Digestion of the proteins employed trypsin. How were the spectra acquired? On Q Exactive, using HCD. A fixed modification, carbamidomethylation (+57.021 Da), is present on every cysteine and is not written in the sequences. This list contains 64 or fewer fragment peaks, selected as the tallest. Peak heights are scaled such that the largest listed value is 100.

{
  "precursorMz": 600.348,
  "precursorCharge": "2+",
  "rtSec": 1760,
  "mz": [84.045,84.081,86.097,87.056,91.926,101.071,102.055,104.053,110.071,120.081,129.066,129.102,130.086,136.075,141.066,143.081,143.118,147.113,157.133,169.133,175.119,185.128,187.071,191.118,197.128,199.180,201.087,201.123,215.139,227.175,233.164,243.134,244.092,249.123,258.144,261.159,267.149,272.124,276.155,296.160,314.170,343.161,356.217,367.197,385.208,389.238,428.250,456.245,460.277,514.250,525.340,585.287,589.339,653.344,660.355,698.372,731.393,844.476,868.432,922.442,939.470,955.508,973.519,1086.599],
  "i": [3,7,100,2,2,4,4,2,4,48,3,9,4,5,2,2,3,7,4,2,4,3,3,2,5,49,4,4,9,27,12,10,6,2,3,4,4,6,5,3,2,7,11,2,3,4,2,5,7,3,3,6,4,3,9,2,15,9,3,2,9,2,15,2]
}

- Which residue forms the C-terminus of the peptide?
  K = lysine.

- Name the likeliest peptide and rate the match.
  ILEIAAEAIEK (prob. 99%)

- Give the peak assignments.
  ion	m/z
immonium E-H2O	84.045
immonium K-NH3	84.081
immonium L/I	86.097
immonium E	102.055
y1-H2O	129.102
y1-NH3	130.086
int(AA)	143.081
y1	147.113
int(IA-CO)	157.133
int(IA)	185.128
a2	199.180
int(AE)	201.087
int(LE-CO)	215.139
b2	227.175
int(LE)	243.134
y2-H2O	258.144
int(AAE)	272.124
y2	276.155
int(EIA-H2O)	296.160
int(EIA)	314.170
int(AAEA)	343.161
b3	356.217
int(EIAA)	385.208
y3	389.238
y4	460.277
y6	660.355
y7	731.393
y8	844.476
y9-H2O	955.508
y9	973.519
y10	1086.599

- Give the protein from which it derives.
  5-amino-6-(D-ribitylamino)uracil--L-tyrosine 4-hydroxyphenyl transferase (cofH, O26911, Methanothermobacter thermautotrophicus), residues 94 to 104.

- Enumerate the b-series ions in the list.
  b2 and b3.

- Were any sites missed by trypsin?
  Zero missed sites.

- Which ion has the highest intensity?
  The signal at m/z 86.097 corresponds to immonium L/I, namely the immonium ion of leucine or isoleucine.